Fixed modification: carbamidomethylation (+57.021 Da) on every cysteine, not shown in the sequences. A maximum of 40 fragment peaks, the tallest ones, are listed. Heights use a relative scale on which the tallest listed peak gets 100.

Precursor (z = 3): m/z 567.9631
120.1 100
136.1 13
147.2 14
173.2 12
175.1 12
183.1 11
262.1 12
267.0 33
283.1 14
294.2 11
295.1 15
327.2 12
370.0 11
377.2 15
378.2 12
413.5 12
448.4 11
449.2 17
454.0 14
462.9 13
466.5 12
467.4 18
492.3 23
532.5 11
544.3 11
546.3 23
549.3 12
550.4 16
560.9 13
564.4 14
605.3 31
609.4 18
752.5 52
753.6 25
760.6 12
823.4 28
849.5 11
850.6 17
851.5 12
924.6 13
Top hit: FFTAPLTTAFLDTEK
Confidence: 0.99
Modifications: none
Formula: C81H120N16O24
Calculated monoisotopic mass: 1700.8661 Da
Bond coverage: 9 of 14
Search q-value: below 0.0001
Protein match: Uncharacterized protein (TGME49_209490, S8F8V2)
Location: 476-490
Taxon: Toxoplasma gondii
Neutral mass: 1700.867 Da
Residues whose order the peaks leave open: T3-P5, L6-T7, T13-E14
Peak identities:
| m/z | ion |
|---|---|
| 120.1 | imm. F |
| 752.5 | y6 |
| 267.0 | a2 |
| 605.3 | y5 |
| 823.4 | y7 |
| 753.6 | y6 isotope |
| 546.3 | b5-H2O |
| 492.3 | y4 |
| 609.4 | y11-H2O^2 |
| 449.2 | b4-H2O |
| 295.1 | b2 |
| 377.2 | y3 |
| 147.2 | y1 |
| 564.4 | b5 |
| 924.6 | y8 |
| 462.9 | y8^2 |
| 549.3 | b10^2 |

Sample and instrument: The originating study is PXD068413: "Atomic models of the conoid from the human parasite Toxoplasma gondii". Species sampled: Toxoplasma gondii. The protease here was trypsin. MS used: Orbitrap Eclipse. Fragment tolerance: 0.5 m/z.